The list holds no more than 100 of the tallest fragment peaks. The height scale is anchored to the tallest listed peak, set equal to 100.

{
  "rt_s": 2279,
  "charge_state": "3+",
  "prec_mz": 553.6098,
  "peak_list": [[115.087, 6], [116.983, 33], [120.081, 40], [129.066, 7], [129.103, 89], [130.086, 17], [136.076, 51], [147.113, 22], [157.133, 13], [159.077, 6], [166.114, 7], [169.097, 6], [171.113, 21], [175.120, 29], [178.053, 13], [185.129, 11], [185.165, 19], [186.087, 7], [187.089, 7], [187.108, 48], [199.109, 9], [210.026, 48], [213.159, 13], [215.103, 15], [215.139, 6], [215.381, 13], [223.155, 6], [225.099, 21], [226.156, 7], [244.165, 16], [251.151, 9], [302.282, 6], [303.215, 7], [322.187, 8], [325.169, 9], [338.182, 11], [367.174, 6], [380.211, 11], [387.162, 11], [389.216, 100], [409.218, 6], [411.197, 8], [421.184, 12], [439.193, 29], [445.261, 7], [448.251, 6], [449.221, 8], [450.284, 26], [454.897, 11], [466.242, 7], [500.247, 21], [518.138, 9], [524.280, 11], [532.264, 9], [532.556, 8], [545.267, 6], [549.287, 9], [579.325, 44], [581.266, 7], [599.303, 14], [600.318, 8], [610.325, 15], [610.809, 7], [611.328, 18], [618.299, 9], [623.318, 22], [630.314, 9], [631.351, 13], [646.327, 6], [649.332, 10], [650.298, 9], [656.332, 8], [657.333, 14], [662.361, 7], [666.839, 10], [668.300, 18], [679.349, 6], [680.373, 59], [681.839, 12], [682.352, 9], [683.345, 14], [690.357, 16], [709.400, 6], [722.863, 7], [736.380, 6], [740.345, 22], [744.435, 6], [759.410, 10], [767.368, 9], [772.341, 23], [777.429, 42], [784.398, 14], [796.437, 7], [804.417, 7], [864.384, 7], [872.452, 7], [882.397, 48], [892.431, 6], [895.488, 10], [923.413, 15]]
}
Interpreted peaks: {"147.113": "y1 +K", "303.215": "y2 +R", "450.284": "y3 +F", "579.325": "y4 +E", "680.373": "y5 +T", "777.429": "y6 +P", "389.216": "y6++", "679.349": "y12++", "722.863": "y13++ +S", "215.103": "b2 +DV", "439.193": "b4 +SH", "623.318": "b6 +LA", "767.368": "b8 +GS", "882.397": "b9 +D", "129.103": "y1-H2O", "130.086": "y1-NH3", "662.361": "y5-H2O", "759.410": "y6-H2O", "380.211": "y6-H2O++", "545.267": "y10-H2O++", "421.184": "b4-H2O", "864.384": "b9-H2O", "187.108": "a2", "411.197": "a4", "322.187": "int. HLA", "338.182": "int. SHL", "409.218": "int. SHLA", "120.081": "immonium F"}
Proposed peptides:
- DVSHLAGSDPTEFRK	0.99
Modified residues: none
Chemical formula: C71H111N21O25
Precursor mass error: +0.9 ppm
Matched intensity: 45%
Bond coverage: 11 of 14
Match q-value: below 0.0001
From protein: 30S ribosomal protein S1 (Esi_0038_0064, D8LLY2)
Position in protein: 304-318
Organism: Ectocarpus siliculosus
Observed mass: 1657.808 Da

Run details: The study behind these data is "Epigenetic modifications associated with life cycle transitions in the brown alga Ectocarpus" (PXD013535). The sample originates from Ectocarpus siliculosus. Recorded for this sample: strain: Ec32; material: histones from isolated nuclei; extract: acid-extracted histones, SDS-PAGE gel band, protease digest. Peptides were produced with trypsin as the protease. Instrument and fragmentation method: Q Exactive HF-X, HCD.